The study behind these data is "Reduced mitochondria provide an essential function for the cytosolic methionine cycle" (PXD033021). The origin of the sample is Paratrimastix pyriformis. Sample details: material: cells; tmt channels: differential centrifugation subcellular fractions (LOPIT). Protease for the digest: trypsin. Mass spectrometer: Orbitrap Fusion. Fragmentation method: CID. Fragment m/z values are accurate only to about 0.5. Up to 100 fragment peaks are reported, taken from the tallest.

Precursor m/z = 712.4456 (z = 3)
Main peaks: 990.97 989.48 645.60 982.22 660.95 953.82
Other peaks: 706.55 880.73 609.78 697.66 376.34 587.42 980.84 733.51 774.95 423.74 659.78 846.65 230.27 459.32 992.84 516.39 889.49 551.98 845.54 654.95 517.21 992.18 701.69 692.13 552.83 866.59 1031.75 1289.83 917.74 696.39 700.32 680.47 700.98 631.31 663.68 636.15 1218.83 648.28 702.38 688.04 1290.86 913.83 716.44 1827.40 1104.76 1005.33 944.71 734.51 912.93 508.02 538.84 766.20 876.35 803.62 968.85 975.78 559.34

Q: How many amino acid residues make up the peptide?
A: The peptide has 11 residues.

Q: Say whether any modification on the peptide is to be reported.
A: Yes, this peptide has a TMT 6/10/11-plex tag on the N-terminus, a TMT 6/10/11-plex tag on K1, a TMT 6/10/11-plex tag on K10 and a TMT 6/10/11-plex tag on K11.

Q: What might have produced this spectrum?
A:
1. [TMT6plex]-K[TMT6plex]EESTANALK[TMT6plex]K[TMT6plex]	99%

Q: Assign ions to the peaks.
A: 376.34 (y1), 459.32 (y4 2+), 516.39 (y5 2+), 551.98 (y6 2+), 587.42 (b1), 609.78 (b7 2+), 645.60 (b8 2+), 706.55 (precursor-H2O 3+), 733.51 (y2), 734.51 (y2 isotope), 774.95 (y10 2+), 845.54 (b3), 846.65 (y3), 880.73 (b10 2+), 1031.75 (y5), 1289.83 (b8), 1290.86 (y8)

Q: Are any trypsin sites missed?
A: After K1 and K10; 2 in total.

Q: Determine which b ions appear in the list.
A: b1, b3, b7, b8 and b10.

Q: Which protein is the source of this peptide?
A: Small subunit ribosomal protein S14e (PAPYR_1246, A0ABQ9YMN4), residues 18 to 28.

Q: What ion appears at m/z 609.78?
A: The peak at m/z 609.78 belongs to b7 2+, i.e. the first 7 residues (KEESTAN), charge 2+.